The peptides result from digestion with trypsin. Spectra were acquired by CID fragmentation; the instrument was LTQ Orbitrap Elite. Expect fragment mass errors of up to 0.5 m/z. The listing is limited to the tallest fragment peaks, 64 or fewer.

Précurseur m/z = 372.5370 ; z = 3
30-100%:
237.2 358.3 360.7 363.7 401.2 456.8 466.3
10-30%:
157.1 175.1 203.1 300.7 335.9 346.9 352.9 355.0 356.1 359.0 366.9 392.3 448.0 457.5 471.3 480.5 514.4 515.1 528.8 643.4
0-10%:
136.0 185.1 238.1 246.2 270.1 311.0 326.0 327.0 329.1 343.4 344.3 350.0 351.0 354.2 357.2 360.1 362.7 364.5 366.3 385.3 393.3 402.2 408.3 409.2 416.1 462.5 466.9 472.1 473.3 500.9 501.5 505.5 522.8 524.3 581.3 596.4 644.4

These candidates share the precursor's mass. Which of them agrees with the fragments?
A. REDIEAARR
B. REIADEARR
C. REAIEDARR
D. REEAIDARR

Choice A (REDIEAARR). The number of matched b and y ions is 12 for A, 8 for B, 7 for C and 8 for D.

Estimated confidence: firm, 99%
Fragment matches: 175.1 [y1 +R]; 237.2 [y4²⁺ +AAR]; 480.5 [y8²⁺]; 401.2 [b3 +RED]; 514.4 [b4 +I]; 643.4 [b5 +E]; 471.3 [b8²⁺ or y8-H2O²⁺]; 366.9 [parent-H2O³⁺]; 644.4 [b5 isotope]